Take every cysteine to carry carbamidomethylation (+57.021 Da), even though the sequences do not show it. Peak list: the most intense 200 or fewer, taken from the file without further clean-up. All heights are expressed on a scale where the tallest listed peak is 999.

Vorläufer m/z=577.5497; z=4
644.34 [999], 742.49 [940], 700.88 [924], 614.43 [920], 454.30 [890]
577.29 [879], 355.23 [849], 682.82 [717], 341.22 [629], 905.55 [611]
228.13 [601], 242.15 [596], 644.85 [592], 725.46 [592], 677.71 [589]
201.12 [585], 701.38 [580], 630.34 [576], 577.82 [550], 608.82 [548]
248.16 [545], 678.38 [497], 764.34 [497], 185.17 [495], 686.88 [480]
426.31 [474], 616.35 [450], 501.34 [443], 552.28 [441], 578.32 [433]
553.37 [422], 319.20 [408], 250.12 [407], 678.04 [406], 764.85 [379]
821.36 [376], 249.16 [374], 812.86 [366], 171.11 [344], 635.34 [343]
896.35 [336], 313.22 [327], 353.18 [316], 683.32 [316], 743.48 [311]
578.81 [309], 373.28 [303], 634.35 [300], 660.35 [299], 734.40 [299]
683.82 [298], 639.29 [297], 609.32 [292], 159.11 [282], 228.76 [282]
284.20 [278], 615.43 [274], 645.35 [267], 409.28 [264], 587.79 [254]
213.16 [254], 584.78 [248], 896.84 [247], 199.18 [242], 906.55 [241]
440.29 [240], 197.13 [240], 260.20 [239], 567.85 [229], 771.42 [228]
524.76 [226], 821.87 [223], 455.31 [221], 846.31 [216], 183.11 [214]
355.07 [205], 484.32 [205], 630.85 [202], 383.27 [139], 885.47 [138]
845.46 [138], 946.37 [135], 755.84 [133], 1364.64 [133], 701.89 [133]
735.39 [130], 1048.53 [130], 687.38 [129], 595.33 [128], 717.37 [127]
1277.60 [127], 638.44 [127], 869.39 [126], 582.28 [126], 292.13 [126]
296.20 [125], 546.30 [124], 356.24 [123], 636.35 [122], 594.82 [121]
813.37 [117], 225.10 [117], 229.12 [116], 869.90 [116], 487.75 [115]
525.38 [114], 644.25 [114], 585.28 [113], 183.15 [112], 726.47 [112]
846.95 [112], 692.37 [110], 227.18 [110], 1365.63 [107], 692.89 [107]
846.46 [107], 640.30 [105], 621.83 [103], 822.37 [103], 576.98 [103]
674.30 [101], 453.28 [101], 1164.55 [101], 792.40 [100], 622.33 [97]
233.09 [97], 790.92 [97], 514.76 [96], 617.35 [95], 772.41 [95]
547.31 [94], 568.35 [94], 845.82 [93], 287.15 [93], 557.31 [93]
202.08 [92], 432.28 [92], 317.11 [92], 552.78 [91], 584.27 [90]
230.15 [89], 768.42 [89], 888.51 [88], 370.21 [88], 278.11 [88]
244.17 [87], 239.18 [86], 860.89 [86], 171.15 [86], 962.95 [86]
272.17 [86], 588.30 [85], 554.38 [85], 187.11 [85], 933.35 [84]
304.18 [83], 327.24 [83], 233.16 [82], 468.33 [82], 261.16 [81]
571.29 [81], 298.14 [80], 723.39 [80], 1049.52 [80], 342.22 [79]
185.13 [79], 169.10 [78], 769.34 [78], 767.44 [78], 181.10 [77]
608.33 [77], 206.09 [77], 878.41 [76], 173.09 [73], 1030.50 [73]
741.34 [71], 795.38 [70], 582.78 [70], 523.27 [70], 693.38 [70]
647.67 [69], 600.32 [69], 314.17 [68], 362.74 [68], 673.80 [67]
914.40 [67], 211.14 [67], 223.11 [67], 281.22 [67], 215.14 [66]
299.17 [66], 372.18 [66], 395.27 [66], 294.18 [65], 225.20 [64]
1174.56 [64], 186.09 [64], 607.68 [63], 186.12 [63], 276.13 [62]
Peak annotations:
  454.30 b_5
  355.23 internal-AGLL
  682.82 y_11^2+
  341.22 b_4
  228.13 b_3
  242.15 internal-AGL
  248.16 y_2
  764.34 y_12^2+
  426.31 a_5
  616.35 y_5-H2O
  553.37 b_6
  319.20 y_3
  764.85 y_12^2+ M+1
  821.36 y_13^2+
  812.86 y_13-NH3^2+
  171.11 b_2
  313.22 a_4
  683.32 y_11^2+ M+1
  634.35 y_5
  683.82 y_11^2+ M+2
  639.29 y_10^2+
  284.20 internal-GLL
  440.29 internal-LVLN
  771.42 y_6
  524.76 y_8^2+
  821.87 y_13^2+ M+1
  455.31 b_5 M+1
  383.27 internal-GLLV
  885.47 y_7
  755.84 y_12-NH3^2+
  1364.64 y_11
  1048.53 y_8
  1277.60 y_10
  869.39 y_14-NH3^2+
  582.28 y_9^2+
  356.24 internal-AGLL M+1
  813.37 y_13-NH3^2+ M+1
  869.90 y_14-NH3^2+ M+1
  525.38 a_6
  822.37 y_13^2+ M+2
  674.30 y_11-NH3^2+
  617.35 y_5-H2O M+1
  432.28 y_4
  317.11 internal-SND
  230.15 y_2-H2O
  554.38 b_6 M+1
  342.22 b_4 M+1
  1030.50 b_18^2+
  582.78 y_9^2+ M+1
  673.80 y_11-H2O^2+
Suggested sequence: VAGLLVLNYSNDYNHW[Oxidation]LATK
How sure: fairly high, 90%
Elemental formula: C106H159N27O31; Mass error: +0.1 ppm; Share of listed intensity explained: 32%; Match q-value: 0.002; Organism: Mus musculus; Residues whose order the peaks leave open: V1-A2, T19-K20

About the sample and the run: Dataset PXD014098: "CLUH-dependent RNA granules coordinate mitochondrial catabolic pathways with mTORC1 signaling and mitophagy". Sample: Mus musculus. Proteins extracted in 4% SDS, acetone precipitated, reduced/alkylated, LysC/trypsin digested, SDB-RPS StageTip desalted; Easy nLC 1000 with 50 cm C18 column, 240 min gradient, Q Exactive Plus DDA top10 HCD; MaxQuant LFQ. Sample details: material: primary hepatocytes; genotype: liver-specific Cluh knockout. Digest: trypsin. Peptides were fragmented with HCD.